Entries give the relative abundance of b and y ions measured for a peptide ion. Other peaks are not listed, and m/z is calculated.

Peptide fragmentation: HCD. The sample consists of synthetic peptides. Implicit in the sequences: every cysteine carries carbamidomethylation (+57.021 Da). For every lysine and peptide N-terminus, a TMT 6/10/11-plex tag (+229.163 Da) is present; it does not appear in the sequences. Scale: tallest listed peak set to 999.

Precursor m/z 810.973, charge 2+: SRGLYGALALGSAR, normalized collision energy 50
175.119:999 [y1]
246.156:130 [y2]
317.202:200 [b1]
333.188:50 [y3]
344.211:30 [y7++]
390.210:90 [y4]
467.769:400 [b7++]
473.303:70 [b2]
503.294:50 [y5]
524.311:170 [b8++]
559.830:80 [b9++]
574.331:80 [y6]
687.415:20 [y7]
758.452:40 [y8]
806.472:30 [b5]
815.473:80 [y9]
863.494:260 [b6]
934.531:340 [b7]
978.537:50 [y10]
1047.615:140 [b8]
1118.652:40 [b9]
1148.642:70 [y12]

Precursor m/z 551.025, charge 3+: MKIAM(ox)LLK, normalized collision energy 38
359.738:509 [b2++]
361.211:180 [b1]
376.276:649 [y1]
416.280:659 [b3++]
451.799:999 [b4++]
489.360:509 [y2]
525.316:310 [b5++]
581.858:160 [b6++]
602.444:290 [y3]
638.400:140 [b7++]
645.933:60 [y7++]
718.469:60 [b2]
749.479:190 [y4]
820.516:60 [y5]
831.553:40 [b3]
902.590:60 [b4]
1275.793:60 [b7]

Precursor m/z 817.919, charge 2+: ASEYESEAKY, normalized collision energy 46
301.207:689 [b1]
388.239:589 [b2]
517.282:999 [b3]
539.339:200 [y2]
610.376:190 [y3]
680.345:360 [b4]
739.419:50 [y4]
809.388:420 [b5]
826.451:80 [y5]
896.420:230 [b6]
955.493:40 [y6]
1025.463:160 [b7]
1096.500:60 [b8]
1118.557:20 [y7]

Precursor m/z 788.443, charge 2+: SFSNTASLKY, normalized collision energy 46
317.202:999 [b1]
464.271:480 [b2]
539.339:430 [y2]
551.303:509 [b3]
652.423:150 [y3]
665.346:809 [b4]
739.455:190 [y4]
766.393:569 [b5]
810.492:120 [y5]
837.430:390 [b6]
911.540:80 [y6]
924.462:370 [b7]
1037.547:70 [b8]

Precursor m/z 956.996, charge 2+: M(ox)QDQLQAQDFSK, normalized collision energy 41
376.276:699 [y1]
377.206:100 [b1]
463.308:579 [y2]
610.376:999 [y3]
620.291:160 [b3]
725.403:370 [y4]
748.350:120 [b4]
853.462:250 [y5]
924.499:490 [y6]
989.492:70 [b6]
1052.557:180 [y7]
1165.641:100 [y8]
1293.700:60 [y9]

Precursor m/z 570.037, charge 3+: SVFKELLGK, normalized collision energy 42
317.202:609 [b1]
376.276:539 [y1]
416.271:380 [b2]
433.297:999 [y2]
460.802:210 [b4++]
525.323:999 [b5++]
546.381:639 [y3]
563.339:210 [b3]
573.387:170 [y6++]
581.865:460 [b6++]
638.407:300 [b7++]
646.921:390 [y7++]
659.465:450 [y4]
696.455:190 [y8++]
788.508:280 [y5]

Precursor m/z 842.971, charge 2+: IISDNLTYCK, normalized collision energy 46
343.254:999 [b1]
376.276:210 [y1]
456.338:280 [b2]
536.306:210 [y2]
543.370:100 [b3]
658.397:500 [b4]
699.370:100 [y3]
772.440:260 [b5]
800.417:50 [y4]
885.524:30 [b6]
913.501:10 [y5]

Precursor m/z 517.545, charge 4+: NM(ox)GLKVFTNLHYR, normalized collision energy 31
175.119:130 [y1]
238.124:170 [y3++]
294.666:100 [y4++]
338.182:240 [y2]
344.213:70 [b1]
351.688:60 [y5++]
402.212:90 [y6++]
475.241:559 [y3]
475.746:60 [y7++]
507.303:10 [y10+++]
509.810:999 [b5++]
526.310:20 [y11+++]
548.270:280 [b3]
559.344:609 [b6++]
577.332:30 [b11+++]
588.325:200 [y4]
631.687:20 [b12+++]
632.878:200 [b7++]
683.402:140 [b8++]
702.368:310 [y5]
703.909:140 [y9++]
740.423:420 [b9++]
788.962:30 [y11++]
796.965:90 [b10++]
803.416:430 [y6]
950.484:230 [y7]
1049.553:50 [y8]

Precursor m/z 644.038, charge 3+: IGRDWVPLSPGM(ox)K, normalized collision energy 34
290.670:22 [y3++]
336.206:528 [b4++]
339.196:629 [y4++]
343.254:67 [b1]
376.276:236 [y1]
382.712:213 [y5++]
429.245:236 [b5++]
478.779:595 [b6++]
487.781:157 [y7++]
523.311:67 [y2]
527.306:415 [b7++]
580.333:191 [y3]
583.848:584 [b8++]
627.364:999 [b9++]
671.404:79 [b4]
675.890:34 [b10++]
677.385:517 [y4]
704.401:67 [b11++]
764.417:213 [y5]
794.429:56 [y12++]
857.483:112 [b5]
877.501:56 [y6]
956.552:281 [b6]
974.554:135 [y7]
1166.688:79 [b8]
1253.720:123 [b9]

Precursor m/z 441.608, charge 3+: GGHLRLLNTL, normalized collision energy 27
132.102:120 [y1]
233.150:100 [y2]
241.140:40 [b3++]
344.213:10 [b2]
375.732:60 [b5++]
432.274:50 [b6++]
481.272:30 [b3]
488.816:210 [b7++]
545.838:999 [b8++]
596.362:440 [b9++]
729.462:10 [y6]

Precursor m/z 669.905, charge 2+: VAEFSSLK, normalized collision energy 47
329.239:999 [b1]
376.276:639 [y1]
400.276:659 [b2]
489.360:200 [y2]
529.318:819 [b3]
576.392:160 [y3]
663.424:170 [y4]
676.387:240 [b4]
763.419:150 [b5]
810.492:90 [y5]
850.451:70 [b6]
939.535:40 [y6]
1010.572:50 [y7]